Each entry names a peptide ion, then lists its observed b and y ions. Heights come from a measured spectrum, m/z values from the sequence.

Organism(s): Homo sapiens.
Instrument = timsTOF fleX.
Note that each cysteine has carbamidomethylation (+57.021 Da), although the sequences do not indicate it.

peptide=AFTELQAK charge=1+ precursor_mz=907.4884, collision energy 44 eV
346.208:82 [y3]
449.203:61 [b4]
459.293:67 [y4]
562.287:60 [b5]
588.335:63 [y5]
689.383:54 [y6]
690.346:100 [b6]
761.383:23 [b7]
836.451:11 [y7]

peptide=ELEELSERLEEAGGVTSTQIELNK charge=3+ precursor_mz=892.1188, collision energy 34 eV
372.177:40 [b3]
501.219:47 [b4]
503.282:40 [y4]
566.814:66 [y10^2]
595.325:100 [y11^2]
616.366:46 [y5]
623.836:74 [y12^2]
659.354:26 [y13^2]
679.328:61 [b11^2]
701.335:21 [b6]
714.846:45 [b12^2]
723.875:46 [y14^2]
743.357:51 [b13^2]
744.425:41 [y6]
771.868:69 [b14^2]
821.402:60 [b15^2]
845.473:19 [y7]
932.505:21 [y8]
965.966:20 [b18^2]
987.511:42 [y18^2]
1029.995:42 [b19^2]
1033.552:41 [y9]
1132.621:12 [y10]
1189.642:54 [y11]
1207.600:35 [b22^2]
1216.611:52 [y22^2]
1246.664:16 [y12]

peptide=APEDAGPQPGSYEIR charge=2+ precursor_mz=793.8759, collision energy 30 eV
298.140:100 [b3]
413.167:70 [b4]
484.204:50 [b5]
541.225:63 [b6]
766.337:49 [b8]
821.415:41 [y7]
863.389:33 [b9]
1046.526:24 [y9]
1103.548:47 [y10]
1289.612:63 [y12]
1412.633:31 [b14]

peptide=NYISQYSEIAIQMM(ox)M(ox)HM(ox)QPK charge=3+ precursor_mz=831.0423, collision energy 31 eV
278.114:75 [b2]
391.198:50 [b3]
478.230:46 [b4]
656.318:44 [y5]
753.850:87 [y12^2]
856.384:38 [b7]
861.888:63 [y14^2]
943.419:53 [y15^2]
1050.965:100 [y17^2]
1098.510:79 [b9]
1107.507:48 [y18^2]
1209.488:19 [y9]

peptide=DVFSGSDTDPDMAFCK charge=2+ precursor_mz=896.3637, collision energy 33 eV
215.103:100 [b2]
307.143:65 [y2]
362.171:80 [b3]
449.203:42 [b4]
454.212:35 [y3]
506.225:29 [b5]
525.249:77 [y4]
593.257:94 [b6]
656.289:73 [y5]
708.284:48 [b7]
809.331:32 [b8]
868.369:33 [y7]
924.358:32 [b9]
983.396:76 [y8]
1084.444:39 [y9]
1136.438:21 [b11]
1199.471:64 [y10]
1286.503:49 [y11]
1338.515:77 [b13]
1343.524:24 [y12]
1430.556:56 [y13]
1485.584:23 [b14]

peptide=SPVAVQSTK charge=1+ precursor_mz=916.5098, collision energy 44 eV
335.193:76 [y3]
454.266:100 [b5]
463.251:85 [y4]
582.325:44 [b6]
633.357:20 [y6]
770.404:84 [b8]

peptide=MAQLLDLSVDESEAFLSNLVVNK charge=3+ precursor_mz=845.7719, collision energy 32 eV
261.156:41 [y2]
331.143:42 [b3]
360.224:60 [y3]
444.228:100 [b4]
459.293:88 [y4]
517.306:44 [y9^2]
557.312:52 [b5]
572.377:47 [y5]
617.346:24 [y11^2]
672.339:34 [b6]
686.420:34 [y6]
773.452:50 [y7]
782.896:32 [y14^2]
785.423:14 [b7]
872.455:33 [b8]
886.536:65 [y8]
932.489:41 [y17^2]
971.523:16 [b9]
990.002:33 [y18^2]
1033.604:14 [y9]
1046.544:34 [y19^2]
1103.086:24 [y20^2]
1104.641:34 [y10]
1167.115:70 [y21^2]
1215.593:12 [b11]
1233.684:25 [y11]
1502.704:14 [b14]
1564.785:41 [y14]

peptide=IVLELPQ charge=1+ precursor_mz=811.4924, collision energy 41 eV
213.160:14 [b2]
244.129:11 [y2]
326.244:13 [b3]
357.213:27 [y3]
455.286:100 [b4]
486.256:15 [y4]
568.370:42 [b5]
599.340:13 [y5]
665.423:9 [b6]
698.408:11 [y6]

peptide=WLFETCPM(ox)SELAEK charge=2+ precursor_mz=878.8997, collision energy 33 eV
447.239:44 [b3]
576.282:36 [b4]
676.351:100 [y6]
677.329:91 [b5]
837.360:58 [b6]
920.439:58 [y8]
1081.448:71 [b8]
1181.518:90 [y10]

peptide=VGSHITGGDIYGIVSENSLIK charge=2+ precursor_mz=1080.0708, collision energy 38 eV
381.188:97 [b4]
574.356:70 [y5]
703.398:51 [y6]
790.430:72 [y7]
824.390:45 [b9]
889.499:57 [y8]
1059.604:47 [y10]
1222.668:53 [y11]
1270.643:43 [b13]
1369.711:100 [b14]
1564.822:62 [y15]

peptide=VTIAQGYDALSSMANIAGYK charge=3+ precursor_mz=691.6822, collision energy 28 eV
310.176:48 [y2]
367.198:33 [y3]
385.245:48 [b4]
438.235:57 [y4]
477.739:62 [y9^2]
513.303:55 [b5]
521.255:64 [y10^2]
577.797:6 [y11^2]
665.362:49 [y6]
733.388:36 [b7]
736.399:100 [y7]
780.872:38 [y15^2]
844.901:35 [y16^2]
848.415:32 [b8]
867.439:32 [y8]
880.420:45 [y17^2]
919.452:35 [b9]
936.962:47 [y18^2]
954.471:98 [y9]
1032.536:47 [b10]
1041.503:28 [y10]
1206.600:12 [b12]

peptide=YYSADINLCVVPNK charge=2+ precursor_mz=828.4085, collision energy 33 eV
358.208:87 [y3]
414.166:100 [b3]
457.277:85 [y4]
600.230:64 [b5]
713.314:61 [b6]
943.503:23 [y8]
1199.540:56 [b10]
1242.651:11 [y11]

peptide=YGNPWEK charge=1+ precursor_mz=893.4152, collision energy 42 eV
221.092:41 [b2]
276.155:49 [y2]
335.135:27 [b3]
432.188:38 [b4]
559.287:100 [y4]
618.267:24 [b5]
673.330:43 [y5]
730.352:25 [y6]
747.310:37 [b6]